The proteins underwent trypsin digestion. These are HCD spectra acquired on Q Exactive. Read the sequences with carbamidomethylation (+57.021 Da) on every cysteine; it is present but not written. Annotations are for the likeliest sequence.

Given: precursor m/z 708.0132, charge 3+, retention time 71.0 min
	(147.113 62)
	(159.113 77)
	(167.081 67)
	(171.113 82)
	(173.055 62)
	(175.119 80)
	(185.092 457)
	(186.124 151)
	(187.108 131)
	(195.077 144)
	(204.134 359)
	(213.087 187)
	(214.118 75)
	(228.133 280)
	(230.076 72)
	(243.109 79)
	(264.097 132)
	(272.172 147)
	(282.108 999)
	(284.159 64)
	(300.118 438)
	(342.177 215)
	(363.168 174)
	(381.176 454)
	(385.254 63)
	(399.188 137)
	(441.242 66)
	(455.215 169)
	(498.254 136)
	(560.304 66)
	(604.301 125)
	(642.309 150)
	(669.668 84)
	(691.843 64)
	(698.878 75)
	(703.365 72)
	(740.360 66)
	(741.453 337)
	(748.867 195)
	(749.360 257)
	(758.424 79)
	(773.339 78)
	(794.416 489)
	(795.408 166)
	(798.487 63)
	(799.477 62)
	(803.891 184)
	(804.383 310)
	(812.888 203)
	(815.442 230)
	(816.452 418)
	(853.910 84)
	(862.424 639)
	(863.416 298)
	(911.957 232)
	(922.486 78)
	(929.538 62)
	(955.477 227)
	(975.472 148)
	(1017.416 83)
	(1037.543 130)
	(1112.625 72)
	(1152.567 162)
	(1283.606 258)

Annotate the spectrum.
147.113 (y1), 204.134 (y2), 560.304 (y5), 794.416 (y7), 1037.543 (y9), 1152.567 (y10), 1283.606 (y11), 642.309 (y11^2), 691.843 (y12^2), 748.867 (y13^2), 812.888 (y14^2), 862.424 (y15^2), 911.957 (y16^2), 955.477 (y17^2), 669.668 (y18^3), 213.087 (b2), 300.118 (b3), 399.188 (b4), 498.254 (b5), 740.360 (b7), 186.124 (y2-18), 187.108 (y2-17), 803.891 (y14-18^2), 804.383 (y14-17^2), 853.910 (y15-17^2), 195.077 (b2-18), 282.108 (b3-18), 381.176 (b4-18), 185.092 (a2), 173.055 (DG internal), 214.118 (NV internal), 228.133 (VQ internal), 243.109 (QN internal), 284.159 (PSV internal), 342.177 (VQN internal), 441.242 (VVQN internal)

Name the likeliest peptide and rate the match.
DPSVVQNVMDDKPHQLDGK 99%